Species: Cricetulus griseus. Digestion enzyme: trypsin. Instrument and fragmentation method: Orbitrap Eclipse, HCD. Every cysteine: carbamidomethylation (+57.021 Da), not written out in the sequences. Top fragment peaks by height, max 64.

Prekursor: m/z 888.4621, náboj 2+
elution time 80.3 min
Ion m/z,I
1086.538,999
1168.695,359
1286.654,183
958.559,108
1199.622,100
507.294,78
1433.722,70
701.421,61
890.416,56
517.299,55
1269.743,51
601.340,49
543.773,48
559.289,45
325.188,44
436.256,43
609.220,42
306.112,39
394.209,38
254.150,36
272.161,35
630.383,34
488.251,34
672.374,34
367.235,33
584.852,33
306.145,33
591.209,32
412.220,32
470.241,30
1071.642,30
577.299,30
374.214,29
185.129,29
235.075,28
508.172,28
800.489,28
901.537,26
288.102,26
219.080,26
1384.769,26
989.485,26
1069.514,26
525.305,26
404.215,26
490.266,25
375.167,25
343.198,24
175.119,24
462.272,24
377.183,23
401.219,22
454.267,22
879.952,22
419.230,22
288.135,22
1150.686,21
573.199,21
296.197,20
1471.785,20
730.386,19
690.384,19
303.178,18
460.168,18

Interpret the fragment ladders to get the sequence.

The neutral mass is 1774.910 Da for the 2+ precursor at m/z 888.4621.

y series, C-terminal end first, starting from the mass of water plus a proton (19.018):
y1 175.119: +156.101 = R
y2 303.178: +128.059 = Q
y3 374.214: +71.036 = A
y5 601.340: +227.126 = tentatively A + R, or L/I + N, or Q + V, order unknown
y6 730.386: +129.046 = E
y7 890.416: +160.030 = C(+57.02)
y8 989.485: +99.069 = V
y9 1086.538: +97.053 = P
y10 1199.622: +113.084 = L/I
y11 1286.654: +87.032 = S
y12 1433.722: +147.068 = F
From the last y ion to the whole peptide (MH+): 342.19 = tentatively R + W, order unknown

Reading the b ions from the N-terminus, with a proton (1.007) as the start:
b2 185.129: +184.122 = tentatively A + L/I, order unknown
b3 272.161: +87.032 = S
b4 343.198: +71.037 = A
b5 490.266: +147.068 = F
b6 577.299: +87.033 = S
b7 690.384: +113.085 = L/I

So far the sequence reads {184.122}SAFSLPVCE{227.126}AQR, with masses in place of the unread parts. Mass does not tell L from I, so L stands for either.

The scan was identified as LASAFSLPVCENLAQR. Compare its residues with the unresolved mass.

LA weighs 184.121, for the gap of 184.122.
NL weighs 227.127, for the gap of 227.126.
Calculated mass 1774.904 Da; observed 1774.910 Da.

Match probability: 0.99
Peak annotations:
175.119 → y1
185.129 → b2
254.150 → b3-H2O
272.161 → b3
288.135 → SAF-H2O internal
303.178 → y2
306.145 → SAF internal
325.188 → b4-H2O
343.198 → b4
374.214 → y3
377.183 → ASAF internal
419.230 → AFSL internal
462.272 → a5
470.241 → LPVC internal
490.266 → b5
543.773 → y9(2+)
559.289 → b6-H2O
577.299 → b6
601.340 → y5
672.374 → b7-H2O
690.384 → b7
730.386 → y6
879.952 → precursor-NH3(2+)
890.416 → y7
989.485 → y8
1069.514 → y9-NH3
1086.538 → y9
1199.622 → y10
1286.654 → y11
1433.722 → y12